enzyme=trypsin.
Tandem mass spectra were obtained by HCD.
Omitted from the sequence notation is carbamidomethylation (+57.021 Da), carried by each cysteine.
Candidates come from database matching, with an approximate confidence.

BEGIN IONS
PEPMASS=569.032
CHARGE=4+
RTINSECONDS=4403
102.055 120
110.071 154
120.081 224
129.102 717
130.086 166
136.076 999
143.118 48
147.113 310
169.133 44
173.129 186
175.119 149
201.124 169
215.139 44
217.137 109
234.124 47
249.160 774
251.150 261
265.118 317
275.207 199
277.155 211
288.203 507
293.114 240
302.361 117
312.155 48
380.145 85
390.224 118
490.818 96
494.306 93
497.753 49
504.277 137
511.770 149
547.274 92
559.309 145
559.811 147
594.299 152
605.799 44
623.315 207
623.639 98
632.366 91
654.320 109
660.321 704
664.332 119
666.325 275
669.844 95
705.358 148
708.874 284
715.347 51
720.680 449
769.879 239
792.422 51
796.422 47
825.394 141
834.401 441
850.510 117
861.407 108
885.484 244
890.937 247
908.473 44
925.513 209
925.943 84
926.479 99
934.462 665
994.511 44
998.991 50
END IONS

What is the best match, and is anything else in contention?
- IYESIEEAKSEAMKEMEKK | 99%

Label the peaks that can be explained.
102.06,immonium E
129.10,y1-H2O
130.09,y1-NH3
136.08,immonium Y
147.11,y1
173.13,internal-SI-CO
201.12,internal-SI
249.16,a2
265.12,internal-YE-CO
275.21,y2
277.16,b2
293.11,internal-YE
380.15,internal-YES
497.75,y8^2
594.30,y15^3
605.80,y10^2
623.32,y16^3
664.33,y5
666.33,y17^3
669.84,y11^2
705.36,y12^2
720.68,y18^3
769.88,y13^2
792.42,y6
825.39,y14-H2O^2
834.40,y14^2
861.41,b15-NH3^2
890.94,y15^2
925.94,y16-NH3^2
934.46,y16^2
994.51,y8
998.99,y17^2